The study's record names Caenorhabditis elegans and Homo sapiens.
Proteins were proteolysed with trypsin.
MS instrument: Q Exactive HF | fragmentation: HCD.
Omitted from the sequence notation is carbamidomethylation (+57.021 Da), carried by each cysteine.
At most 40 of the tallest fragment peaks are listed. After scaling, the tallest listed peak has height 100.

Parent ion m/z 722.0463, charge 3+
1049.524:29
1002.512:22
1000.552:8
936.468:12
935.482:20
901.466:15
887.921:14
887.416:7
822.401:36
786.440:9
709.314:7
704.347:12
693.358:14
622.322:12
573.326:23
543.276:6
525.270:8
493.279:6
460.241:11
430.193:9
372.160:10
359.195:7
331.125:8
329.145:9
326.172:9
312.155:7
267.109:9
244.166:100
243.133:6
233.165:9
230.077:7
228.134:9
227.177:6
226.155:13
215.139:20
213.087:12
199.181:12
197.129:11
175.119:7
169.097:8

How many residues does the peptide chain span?
Peptide length = 19 residues.

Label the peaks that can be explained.
LT-H2O internal at 197.129 | a2 at 199.181 | DP internal at 213.087 | LT internal at 215.139 | y2-H2O at 226.155 | b2 at 227.177 | LN internal at 228.134 | DN internal at 230.077 | LE internal at 243.133 | y2 at 244.166 | EH internal at 267.109 | DNV internal at 329.145 | TDN internal at 331.125 | y3 at 359.195 | TDNV internal at 430.193 | y4 at 460.241 | b4 at 493.279 | b9(2+) at 525.270 | y5 at 573.326 | b5 at 622.322 | b6 at 693.358 | y7 at 786.440 | b7 at 822.401 | y8 at 901.466 | b8 at 935.482 | y9 at 1002.512 | b9 at 1049.524

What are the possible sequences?
ILEHEAELNLTDNVITDPK
How sure: 99%